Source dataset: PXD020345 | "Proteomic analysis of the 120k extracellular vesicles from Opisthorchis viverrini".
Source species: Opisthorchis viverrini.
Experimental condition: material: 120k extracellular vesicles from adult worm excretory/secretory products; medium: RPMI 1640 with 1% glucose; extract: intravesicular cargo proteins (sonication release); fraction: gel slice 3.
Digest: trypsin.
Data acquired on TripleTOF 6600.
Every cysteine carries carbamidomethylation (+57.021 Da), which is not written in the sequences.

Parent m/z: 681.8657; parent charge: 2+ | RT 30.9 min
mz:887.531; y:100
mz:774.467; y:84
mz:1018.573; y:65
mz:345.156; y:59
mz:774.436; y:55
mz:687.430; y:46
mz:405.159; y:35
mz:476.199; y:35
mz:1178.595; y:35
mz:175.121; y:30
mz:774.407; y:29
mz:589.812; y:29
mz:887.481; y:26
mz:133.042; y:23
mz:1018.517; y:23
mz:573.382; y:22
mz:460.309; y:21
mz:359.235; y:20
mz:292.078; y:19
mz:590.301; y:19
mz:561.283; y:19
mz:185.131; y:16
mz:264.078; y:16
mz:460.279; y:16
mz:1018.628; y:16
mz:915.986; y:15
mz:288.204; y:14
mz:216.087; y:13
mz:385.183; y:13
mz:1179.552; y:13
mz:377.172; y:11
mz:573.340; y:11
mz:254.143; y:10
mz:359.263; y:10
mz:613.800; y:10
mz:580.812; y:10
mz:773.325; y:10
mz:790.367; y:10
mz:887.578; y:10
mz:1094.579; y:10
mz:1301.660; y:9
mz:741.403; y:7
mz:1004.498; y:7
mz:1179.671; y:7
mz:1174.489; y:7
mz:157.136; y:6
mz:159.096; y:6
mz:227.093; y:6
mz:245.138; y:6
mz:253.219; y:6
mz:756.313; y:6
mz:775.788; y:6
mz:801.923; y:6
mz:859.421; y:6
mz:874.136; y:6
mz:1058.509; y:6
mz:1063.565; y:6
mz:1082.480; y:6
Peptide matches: {"ALCMLSNITAIR": 0.99}
Modifications: only the fixed ones | Calculated monoisotopic mass: 1361.7159 Da | Mass error: +0.7 ppm | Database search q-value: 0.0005 | Precursor neutral mass: 1361.717 Da
Assignments: Imm-C(cam) 133.042; a2 157.136; y1 175.121; b2 185.131; y2 288.204; int. CM 292.078; b3 345.156; y3 359.235; int. LCM 405.159; y4 460.279; b4 476.199; y5 573.382; y10-H2O^2 580.812; y10^2 589.812; y6 687.430; b7-NH3 773.325; y7 774.436; b7 790.367; y8 887.531; b9 1004.498; y9 1018.573; b10-NH3 1058.509; y10 1178.595